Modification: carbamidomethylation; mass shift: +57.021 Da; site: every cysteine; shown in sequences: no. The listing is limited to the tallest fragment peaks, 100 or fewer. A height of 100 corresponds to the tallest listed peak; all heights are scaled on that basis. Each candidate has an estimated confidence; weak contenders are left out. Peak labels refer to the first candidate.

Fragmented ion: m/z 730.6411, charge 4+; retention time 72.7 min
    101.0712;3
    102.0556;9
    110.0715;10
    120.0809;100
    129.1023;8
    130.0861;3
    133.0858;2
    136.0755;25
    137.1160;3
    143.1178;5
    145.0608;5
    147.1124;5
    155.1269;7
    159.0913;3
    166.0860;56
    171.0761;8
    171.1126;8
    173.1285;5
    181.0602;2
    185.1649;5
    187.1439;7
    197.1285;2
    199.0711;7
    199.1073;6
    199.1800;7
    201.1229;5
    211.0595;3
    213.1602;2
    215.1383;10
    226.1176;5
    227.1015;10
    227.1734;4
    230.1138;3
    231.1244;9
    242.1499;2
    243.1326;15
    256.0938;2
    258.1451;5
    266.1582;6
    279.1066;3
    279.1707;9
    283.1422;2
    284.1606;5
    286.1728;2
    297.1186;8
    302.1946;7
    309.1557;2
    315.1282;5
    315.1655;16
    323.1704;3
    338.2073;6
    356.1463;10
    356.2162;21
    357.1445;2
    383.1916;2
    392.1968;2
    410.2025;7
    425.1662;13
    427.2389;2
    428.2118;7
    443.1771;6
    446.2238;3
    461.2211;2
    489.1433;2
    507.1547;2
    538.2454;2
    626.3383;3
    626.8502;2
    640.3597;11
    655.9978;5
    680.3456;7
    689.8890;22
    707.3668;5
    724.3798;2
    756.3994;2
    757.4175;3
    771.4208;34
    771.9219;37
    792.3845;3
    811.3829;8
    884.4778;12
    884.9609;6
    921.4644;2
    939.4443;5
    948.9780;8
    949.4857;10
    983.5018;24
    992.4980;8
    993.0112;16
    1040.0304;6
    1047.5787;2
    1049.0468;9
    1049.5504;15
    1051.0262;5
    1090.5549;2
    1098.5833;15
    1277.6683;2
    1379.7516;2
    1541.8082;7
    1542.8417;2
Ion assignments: imm E 102.0556, imm H 110.0715, imm F 120.0809, imm Y 136.0755, internal IG-CO 143.1178, internal GS 145.0608, y1 166.0860, internal IG 171.1126, internal SL-CO 173.1285, internal LV-CO 185.1649, internal TL-CO 187.1439, internal TL-H2O 197.1285, internal PE-CO 199.1073, internal SL 201.1229, internal LV 213.1602, internal TL 215.1383, internal PE 227.1015, internal IGS 258.1451, b2 266.1582, y2 279.1707, internal PEE 356.1463, b10+++ 427.2389, internal PEES 443.1771, b10++ 640.3597, b11++ 689.8890, y7 724.3798, b12++ 771.4208, b12++ 13C 771.9219, b14++ 884.4778, b15++ 948.9780, b15++ 13C 949.4857, b16-H2O++ 983.5018, b16++ 992.4980, b17-H2O++ 1040.0304, b17++ 1049.0468, b17++ 13C 1049.5504, b18++ 1098.5833, b12 1541.8082
Interpretation: KHHYLRPSLFVYPEESLVIGSSTLF
Certainty: 90%
Could also be: none in contention
Modifications: none | Calculated mass: 2918.5331 Da | Bonds covered: 11 of 24 | Organism: Homo sapiens | Observed mass: 2918.535 Da | Cleavage: one end was not made by the enzyme | Order not fixed by the main ion series: K1-H2, H3-F10, P13-E14, I19-T23

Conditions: The sample was taken from Homo sapiens. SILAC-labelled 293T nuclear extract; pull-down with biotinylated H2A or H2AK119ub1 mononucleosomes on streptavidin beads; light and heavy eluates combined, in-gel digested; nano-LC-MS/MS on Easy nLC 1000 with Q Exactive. Recorded for this sample: strain: HEK293T; material: nuclear extract pull-down; extract: mononucleosome pull-down, in-gel digest; bait: H2AK119ub1 mononucleosome and unmodified H2A mononucleosome mixed. The sample was digested using trypsin. Mass spectrometer Q Exactive, fragmentation HCD.